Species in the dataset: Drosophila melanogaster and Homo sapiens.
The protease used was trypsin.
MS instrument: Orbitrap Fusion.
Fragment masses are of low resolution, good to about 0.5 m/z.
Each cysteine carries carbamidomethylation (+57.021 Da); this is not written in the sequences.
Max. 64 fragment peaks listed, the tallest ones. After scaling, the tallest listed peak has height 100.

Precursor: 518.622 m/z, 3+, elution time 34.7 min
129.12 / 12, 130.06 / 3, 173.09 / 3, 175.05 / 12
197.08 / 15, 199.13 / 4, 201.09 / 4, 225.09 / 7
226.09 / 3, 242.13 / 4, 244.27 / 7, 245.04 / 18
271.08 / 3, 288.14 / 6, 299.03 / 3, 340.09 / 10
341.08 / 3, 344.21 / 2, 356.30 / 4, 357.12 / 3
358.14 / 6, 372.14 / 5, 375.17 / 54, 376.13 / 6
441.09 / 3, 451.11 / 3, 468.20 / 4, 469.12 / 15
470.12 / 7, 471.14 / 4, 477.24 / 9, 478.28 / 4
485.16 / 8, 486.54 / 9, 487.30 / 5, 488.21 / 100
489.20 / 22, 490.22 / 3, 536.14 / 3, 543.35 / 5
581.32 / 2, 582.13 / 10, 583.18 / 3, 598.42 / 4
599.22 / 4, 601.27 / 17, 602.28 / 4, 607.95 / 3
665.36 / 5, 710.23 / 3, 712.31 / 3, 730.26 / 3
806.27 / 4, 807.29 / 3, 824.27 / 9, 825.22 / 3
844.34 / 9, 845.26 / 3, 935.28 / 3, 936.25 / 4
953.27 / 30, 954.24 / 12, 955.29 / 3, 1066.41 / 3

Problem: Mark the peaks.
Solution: y1 +R (175.05); y2 +L (288.14); y3 +S (375.17); y4 +L (488.21); y4²⁺ (245.04); y5 +L (601.27); y7 +NE (844.34); y8²⁺ +K (486.54); y9²⁺ +L (543.35); y10²⁺ +E (607.95); y11²⁺ +D (665.36); b2 +(pyro)-QL (225.09); b3 +D (340.09); b4 +E (469.12); b5 +L (582.13); b6 +K (710.23); b7 +N (824.27); b8 +E (953.27); b8²⁺ (477.24); b9 +L (1066.41); y2-NH3 (271.08); y3-NH3 (358.14); b4-H2O (451.11); a2 (197.08); y3+i (376.13); y4+i (489.20); b5+i (583.18); y5+i (602.28); b7+i (825.22); y7+i (845.26); b8+i (954.24)

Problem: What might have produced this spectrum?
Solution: {"(pyro)-QLDELKNELLSLR": "99%"}